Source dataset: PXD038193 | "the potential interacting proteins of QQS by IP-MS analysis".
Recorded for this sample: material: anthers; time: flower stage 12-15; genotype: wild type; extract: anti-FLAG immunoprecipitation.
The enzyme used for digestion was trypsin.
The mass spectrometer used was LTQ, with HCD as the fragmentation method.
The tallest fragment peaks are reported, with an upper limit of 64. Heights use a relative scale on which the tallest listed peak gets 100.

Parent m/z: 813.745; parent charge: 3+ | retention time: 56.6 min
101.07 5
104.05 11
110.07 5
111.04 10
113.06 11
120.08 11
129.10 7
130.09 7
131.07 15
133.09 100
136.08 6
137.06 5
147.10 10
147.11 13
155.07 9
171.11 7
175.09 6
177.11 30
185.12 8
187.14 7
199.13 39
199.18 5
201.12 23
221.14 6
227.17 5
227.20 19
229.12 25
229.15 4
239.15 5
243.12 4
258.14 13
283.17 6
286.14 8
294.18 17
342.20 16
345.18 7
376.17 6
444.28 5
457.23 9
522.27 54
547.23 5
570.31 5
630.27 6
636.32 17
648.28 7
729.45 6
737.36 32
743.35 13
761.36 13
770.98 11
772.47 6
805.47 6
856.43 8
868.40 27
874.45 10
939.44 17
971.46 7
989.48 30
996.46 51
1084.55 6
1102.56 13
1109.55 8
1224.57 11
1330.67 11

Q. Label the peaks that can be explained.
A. y1 (147.11), y2 (294.18), y4 (522.27), y5 (636.32), y6 (737.36), y7 (868.40), y8 (939.44), y9 (996.46), y10 (1109.55), y11 (1224.57), b3 (258.14), b4 (345.18), b7 (648.28), b8 (761.36), b9 (874.45), b10 (989.48), b11 (1102.56), b13 (1330.67), y1-H2O (129.10), y1-NH3 (130.09), b7-H2O (630.27), b8-H2O (743.35), b9-H2O (856.43), b10-H2O (971.46), b11-H2O (1084.55), internal-GL (171.11), internal-LL-CO (199.18), internal-LS (201.12), internal-LL (227.17), internal-LD (229.12), internal-DLG (286.14), internal-LLD (342.20), internal-PMF (376.17), internal-DILD (457.23), imm. M (104.05), imm. F (120.08)

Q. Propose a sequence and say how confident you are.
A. SGLSSDTLLDILDLGAMTNPMFK
Match probability: 0.99

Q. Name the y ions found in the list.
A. y1, y2, y4, y5, y6, y7, y8, y9, y10 and y11.